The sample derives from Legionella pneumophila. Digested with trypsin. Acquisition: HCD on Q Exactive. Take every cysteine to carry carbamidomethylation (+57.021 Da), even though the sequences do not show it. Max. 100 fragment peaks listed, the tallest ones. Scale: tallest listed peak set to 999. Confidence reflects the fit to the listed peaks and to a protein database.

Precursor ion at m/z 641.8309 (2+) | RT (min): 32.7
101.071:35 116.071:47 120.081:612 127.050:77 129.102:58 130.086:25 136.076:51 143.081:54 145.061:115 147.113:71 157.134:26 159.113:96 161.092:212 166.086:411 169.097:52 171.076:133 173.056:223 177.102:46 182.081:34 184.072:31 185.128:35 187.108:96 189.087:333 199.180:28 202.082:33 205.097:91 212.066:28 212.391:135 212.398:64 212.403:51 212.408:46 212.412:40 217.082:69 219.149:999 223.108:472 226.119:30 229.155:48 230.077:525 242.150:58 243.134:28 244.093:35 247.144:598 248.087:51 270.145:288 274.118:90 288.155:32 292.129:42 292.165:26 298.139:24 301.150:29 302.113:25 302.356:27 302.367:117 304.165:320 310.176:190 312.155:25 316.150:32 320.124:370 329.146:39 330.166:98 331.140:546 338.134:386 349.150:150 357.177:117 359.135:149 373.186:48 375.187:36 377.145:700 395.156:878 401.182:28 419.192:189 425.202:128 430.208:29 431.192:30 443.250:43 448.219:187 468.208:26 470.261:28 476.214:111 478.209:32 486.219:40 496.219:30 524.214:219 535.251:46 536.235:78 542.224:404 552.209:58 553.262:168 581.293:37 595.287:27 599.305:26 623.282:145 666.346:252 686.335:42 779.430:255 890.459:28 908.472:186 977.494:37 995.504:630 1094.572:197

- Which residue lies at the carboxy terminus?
  The residue is lysine (K).

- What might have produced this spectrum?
  TSVSEIIQDYK (0.99)

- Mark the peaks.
  147.113 y1
310.176 y2
425.202 y3
553.262 y4
666.346 y5
779.430 y6
908.472 y7
995.504 y8
1094.572 y9
189.087 b2
288.155 b3
375.187 b4
129.102 y1-18
130.086 y1-17
292.165 y2-18
535.251 y4-18
536.235 y4-17
890.459 y7-18
977.494 y8-18
171.076 b2-18
270.145 b3-18
357.177 b4-18
486.219 b5-18
599.305 b6-18
161.092 a2
298.139 int. VSE-18
312.155 int. SEI-18
316.150 int. VSE
330.166 int. SEI
443.250 int. SEII
470.261 int. IIQD
101.071 Imm-Q
136.076 Imm-Y

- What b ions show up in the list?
  b2, b3 and b4.

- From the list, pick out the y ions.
  y1, y2, y3, y4, y5, y6, y7, y8 and y9.

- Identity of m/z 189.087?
  The peak at m/z 189.087 belongs to b2, i.e. the first 2 residues (TS), charge 1+.